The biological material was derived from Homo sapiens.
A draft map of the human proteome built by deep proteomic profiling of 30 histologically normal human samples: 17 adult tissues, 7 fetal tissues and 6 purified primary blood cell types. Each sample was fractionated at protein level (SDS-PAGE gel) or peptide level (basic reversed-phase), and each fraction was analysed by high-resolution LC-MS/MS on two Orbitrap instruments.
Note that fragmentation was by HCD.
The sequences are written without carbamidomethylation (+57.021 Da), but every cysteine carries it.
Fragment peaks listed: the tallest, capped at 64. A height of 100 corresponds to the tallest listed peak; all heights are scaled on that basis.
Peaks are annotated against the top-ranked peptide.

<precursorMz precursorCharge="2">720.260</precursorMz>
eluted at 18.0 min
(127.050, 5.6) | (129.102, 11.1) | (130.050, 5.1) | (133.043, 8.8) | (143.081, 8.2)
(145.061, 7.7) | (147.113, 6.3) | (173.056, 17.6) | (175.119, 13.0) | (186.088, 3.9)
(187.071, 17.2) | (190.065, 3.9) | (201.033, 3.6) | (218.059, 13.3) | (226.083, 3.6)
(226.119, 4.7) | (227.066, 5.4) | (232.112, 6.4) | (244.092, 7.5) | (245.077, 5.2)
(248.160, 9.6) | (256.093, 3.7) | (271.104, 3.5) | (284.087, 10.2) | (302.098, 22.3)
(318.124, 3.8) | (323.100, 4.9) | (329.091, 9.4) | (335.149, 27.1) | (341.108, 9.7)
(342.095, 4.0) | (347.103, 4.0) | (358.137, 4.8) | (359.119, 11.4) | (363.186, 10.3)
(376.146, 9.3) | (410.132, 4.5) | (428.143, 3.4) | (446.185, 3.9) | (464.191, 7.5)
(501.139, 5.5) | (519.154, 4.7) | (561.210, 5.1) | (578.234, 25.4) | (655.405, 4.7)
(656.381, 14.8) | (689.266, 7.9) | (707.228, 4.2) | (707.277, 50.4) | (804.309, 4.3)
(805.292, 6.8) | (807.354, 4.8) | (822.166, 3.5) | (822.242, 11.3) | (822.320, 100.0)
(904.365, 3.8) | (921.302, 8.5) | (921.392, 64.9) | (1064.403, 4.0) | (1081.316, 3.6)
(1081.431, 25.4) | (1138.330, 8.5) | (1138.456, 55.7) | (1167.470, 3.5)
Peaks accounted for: y1 (175.119), y2 (335.149), y3 (464.191), y4 (578.234), y5 (707.277), b2 (173.056), b3 (302.098), b4 (359.119), b5 (519.154), y2-NH3 (318.124), y3-H2O (446.185), y4-NH3 (561.210), y5-H2O (689.266), b3-H2O (284.087), b4-H2O (341.108), b5-H2O (501.139), a2 (145.061), internal-GE (187.071), internal-GC-CO (190.065), internal-GC (218.059), internal-EN-H2O (226.083), internal-DE-H2O (227.066), internal-EN (244.092), internal-DE (245.077), internal-EGC-H2O (329.091), internal-EGC (347.103), imm C(cam) (133.043)
Putative peptide: DGEGCVDENECR
How sure: 0.99
Modifications: only the fixed ones | Chemical formula: C52H82N18O26S2 | Calculated mass: 1438.5089 Da | Backbone bonds with an ion: 9 of 11 | Neutral mass: 1438.505 Da